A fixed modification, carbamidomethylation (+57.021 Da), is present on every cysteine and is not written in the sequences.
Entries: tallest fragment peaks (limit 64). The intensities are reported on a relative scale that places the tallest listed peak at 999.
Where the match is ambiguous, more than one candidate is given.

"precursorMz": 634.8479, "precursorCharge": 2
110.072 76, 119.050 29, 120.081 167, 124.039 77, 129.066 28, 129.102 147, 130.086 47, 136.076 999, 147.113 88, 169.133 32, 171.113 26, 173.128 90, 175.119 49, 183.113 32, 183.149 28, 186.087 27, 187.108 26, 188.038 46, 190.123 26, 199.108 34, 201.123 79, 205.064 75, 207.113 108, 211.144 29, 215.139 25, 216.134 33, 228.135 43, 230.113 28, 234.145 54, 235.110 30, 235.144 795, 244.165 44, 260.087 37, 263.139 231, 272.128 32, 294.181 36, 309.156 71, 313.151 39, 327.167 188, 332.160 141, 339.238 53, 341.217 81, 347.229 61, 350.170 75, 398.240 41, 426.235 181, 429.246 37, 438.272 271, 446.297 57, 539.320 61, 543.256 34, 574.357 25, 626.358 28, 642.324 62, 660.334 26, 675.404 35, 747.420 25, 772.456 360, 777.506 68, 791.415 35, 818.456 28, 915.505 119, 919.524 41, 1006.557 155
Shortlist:
- YVSFPTQVLSK, probability 0.99
PTMs: none
Molecular formula: C60H93N13O17
Monoisotopic mass: 1267.6812 Da
Bond coverage: 9 of 10
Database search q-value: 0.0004
Precursor neutral mass: 1267.681 Da
Order taken from the database: Y1-V2
Peak labels:
110.072 76 unknown, 119.050 29 unknown, 120.081 167 Imm-F, 124.039 77 unknown, 129.066 28 unknown, 129.102 147 y1-H2O, 130.086 47 y1-NH3, 136.076 999 Imm-Y, 147.113 88 y1, 169.133 32 unknown, 171.113 26 internal PT-CO, 173.128 90 internal LS-CO, 175.119 49 unknown, 183.113 32 internal LS-H2O, 183.149 28 unknown, 186.087 27 unknown, 187.108 26 internal VS, 188.038 46 unknown, 190.123 26 unknown, 199.108 34 internal PT, 201.123 79 internal LS, 205.064 75 unknown, 207.113 108 unknown, 211.144 29 unknown, 215.139 25 unknown, 216.134 33 y2-H2O, 228.135 43 internal QV, 230.113 28 internal TQ, 234.145 54 y2, 235.110 30 unknown, 235.144 795 a2, 244.165 44 unknown, 260.087 37 unknown, 263.139 231 b2, 272.128 32 unknown, 294.181 36 unknown, 309.156 71 internal PTQ-H2O, 313.151 39 unknown, 327.167 188 internal PTQ, 332.160 141 b3-H2O, 339.238 53 unknown, 341.217 81 internal QVL, 347.229 61 y3, 350.170 75 b3, 398.240 41 unknown, 426.235 181 internal PTQV, 429.246 37 unknown, 438.272 271 unknown, 446.297 57 y4, 539.320 61 internal PTQVL, 543.256 34 unknown, 574.357 25 y5, 626.358 28 unknown, 642.324 62 unknown, 660.334 26 unknown, 675.404 35 y6, 747.420 25 unknown, 772.456 360 y7, 777.506 68 unknown, 791.415 35 unknown, 818.456 28 unknown, 915.505 119 unknown, 919.524 41 y8, 1006.557 155 y9

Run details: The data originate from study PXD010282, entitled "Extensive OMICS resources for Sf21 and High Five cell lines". Species listed for the study: Spodoptera frugiperda and Trichoplusia ni. Recorded for this sample: strain: Sf21; material: cells; extract: tryptic peptides, high pH reversed-phase prefractionated; method: MaxQuant Andromeda peak list, HCD FTMS. Enzyme: trypsin. The peak lists were processed by MaxQuant, which moves fragments of known charge to their 1+ m/z.